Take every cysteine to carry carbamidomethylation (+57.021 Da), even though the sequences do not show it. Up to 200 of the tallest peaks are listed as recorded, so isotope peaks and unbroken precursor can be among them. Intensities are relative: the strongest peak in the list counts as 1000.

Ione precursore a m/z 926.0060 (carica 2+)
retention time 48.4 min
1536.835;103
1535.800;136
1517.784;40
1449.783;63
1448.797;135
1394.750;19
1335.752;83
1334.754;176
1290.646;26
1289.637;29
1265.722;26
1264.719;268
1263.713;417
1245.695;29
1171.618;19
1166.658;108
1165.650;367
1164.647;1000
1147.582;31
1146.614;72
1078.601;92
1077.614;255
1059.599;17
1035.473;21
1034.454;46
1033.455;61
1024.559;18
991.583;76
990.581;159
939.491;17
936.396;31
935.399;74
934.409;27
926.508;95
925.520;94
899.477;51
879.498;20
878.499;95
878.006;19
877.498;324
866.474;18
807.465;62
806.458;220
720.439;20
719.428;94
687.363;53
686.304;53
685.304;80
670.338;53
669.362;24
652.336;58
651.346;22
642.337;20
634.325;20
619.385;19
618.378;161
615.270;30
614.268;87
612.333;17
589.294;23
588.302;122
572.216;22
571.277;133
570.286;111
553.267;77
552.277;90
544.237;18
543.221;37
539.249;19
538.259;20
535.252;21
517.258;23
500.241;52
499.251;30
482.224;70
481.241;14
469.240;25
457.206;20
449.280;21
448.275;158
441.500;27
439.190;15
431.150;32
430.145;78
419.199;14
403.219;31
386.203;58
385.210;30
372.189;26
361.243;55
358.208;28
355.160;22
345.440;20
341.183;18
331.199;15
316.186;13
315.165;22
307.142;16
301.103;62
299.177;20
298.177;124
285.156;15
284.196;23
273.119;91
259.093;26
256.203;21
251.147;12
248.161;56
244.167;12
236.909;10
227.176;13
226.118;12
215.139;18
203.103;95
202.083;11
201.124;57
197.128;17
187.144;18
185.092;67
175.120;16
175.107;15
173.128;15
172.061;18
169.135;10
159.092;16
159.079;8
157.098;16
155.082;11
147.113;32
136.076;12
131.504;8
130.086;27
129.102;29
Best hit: TTLSNAVSSLASTGLSLTK [almost certain, 99%]
PTMs: none
Calculated monoisotopic mass: 1849.9997 Da
Explained intensity: 69%
Species: Homo sapiens
Precursor neutral mass: 1849.997 Da
Order not shown by the fragments: G14-L15
Annotation:
y1-H2O	129.102
y1-NH3	130.086
y1	147.113
internal-LS-CO	173.128
a2	175.107
b2-H2O	185.092
internal-TL-CO	187.144
internal-TL-H2O	197.128
internal-LS	201.124
internal-SN	202.083
b2	203.103
internal-TL	215.139
y2	248.161
internal-SNA	273.119
internal-NAV	285.156
b3-H2O	298.177
internal-LSN	315.165
b3	316.186
y3	361.243
internal-SNAV	372.189
b4-H2O	385.210
internal-LSNA	386.203
b4	403.219
y4	448.275
y4 iso1	449.280
b5-H2O	499.251
b5-NH3	500.241
b5	517.258
b6-H2O	570.286
b6-NH3	571.277
b6	588.302
y6	618.378
y6 iso1	619.385
b7-H2O	669.362
b7-NH3	670.338
b7	687.363
y7	719.428
y7 iso1	720.439
y8	806.458
y8 iso1	807.465
y18-H2O^2+	866.474
y9	877.498
y9 iso1	878.499
y9 iso2	879.498
y10	990.581
y10 iso1	991.583
y11-H2O	1059.599
y11	1077.614
y12	1164.647
y12 iso1	1165.650
y12 iso2	1166.658
y13-H2O	1245.695
y13	1263.713
y13 iso1	1264.719
y13 iso2	1265.722
y14	1334.754
y14 iso1	1335.752
y15	1448.797

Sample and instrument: The sample originates from Homo sapiens. Sample conditions: run type: fraction series; strain: Hep3B; material: cells; health: hepatocellular carcinoma; method: Q Exactive, data-dependent LC-MS/MS; fraction: fraction 19. These are HCD spectra.